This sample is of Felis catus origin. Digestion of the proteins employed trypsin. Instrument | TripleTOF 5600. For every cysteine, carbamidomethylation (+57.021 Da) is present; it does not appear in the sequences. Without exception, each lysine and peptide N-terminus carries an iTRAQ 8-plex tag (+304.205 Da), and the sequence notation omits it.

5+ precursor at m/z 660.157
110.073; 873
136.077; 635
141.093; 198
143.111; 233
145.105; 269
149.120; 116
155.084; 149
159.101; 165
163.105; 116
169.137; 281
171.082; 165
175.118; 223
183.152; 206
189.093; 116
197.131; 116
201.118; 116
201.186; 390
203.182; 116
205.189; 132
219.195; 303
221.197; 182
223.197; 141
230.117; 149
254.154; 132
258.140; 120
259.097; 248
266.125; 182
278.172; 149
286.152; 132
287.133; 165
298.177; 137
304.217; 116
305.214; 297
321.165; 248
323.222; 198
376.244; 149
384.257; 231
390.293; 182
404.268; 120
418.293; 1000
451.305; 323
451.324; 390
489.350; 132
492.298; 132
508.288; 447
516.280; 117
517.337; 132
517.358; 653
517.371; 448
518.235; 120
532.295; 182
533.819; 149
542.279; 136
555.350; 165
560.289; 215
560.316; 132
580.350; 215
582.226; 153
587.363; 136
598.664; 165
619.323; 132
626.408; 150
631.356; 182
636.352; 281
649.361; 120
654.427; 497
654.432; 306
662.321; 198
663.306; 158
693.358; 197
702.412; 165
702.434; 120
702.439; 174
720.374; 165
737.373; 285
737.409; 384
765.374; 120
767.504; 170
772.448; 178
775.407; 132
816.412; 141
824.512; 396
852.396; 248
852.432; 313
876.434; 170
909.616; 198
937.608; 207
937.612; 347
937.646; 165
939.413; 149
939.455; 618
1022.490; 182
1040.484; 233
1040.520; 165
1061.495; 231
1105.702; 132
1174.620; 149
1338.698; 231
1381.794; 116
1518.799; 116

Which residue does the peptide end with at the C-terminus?
R (arginine).

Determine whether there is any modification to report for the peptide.
Yes, the peptide carries oxidation on M9.

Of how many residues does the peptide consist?
Residue count: 27.

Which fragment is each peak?
175.118 is y1 +R, 508.288 is y4 +GLY, 636.352 is y5 +Q, 737.409 is y6 +T, 852.432 is y7 +D, 939.455 is y8 +S, 1040.484 is y9 +T, 418.293 is b1 +L, 517.371 is b2 +V, 654.427 is b3 +H, 767.504 is b4 +L, 384.257 is b4^2+, 937.612 is b6 +GL, 1105.702 is b8 +PA, 1381.794 is b10 +M[+15.9949]E, 598.664 is b13^3+ +HQF, 619.323 is y5-NH3, 720.374 is y6-NH3, 1022.490 is y9-H2O, 909.616 is a6, 287.133 is internal-TQG, 298.177 is internal-PVT, 110.073 is imm. H, 136.077 is imm. Y, 305.214 is cleaved tag

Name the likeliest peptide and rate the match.
LVHLGLPAM[+15.9949]EHQFPLGPVTSDTQGLYR (0.90)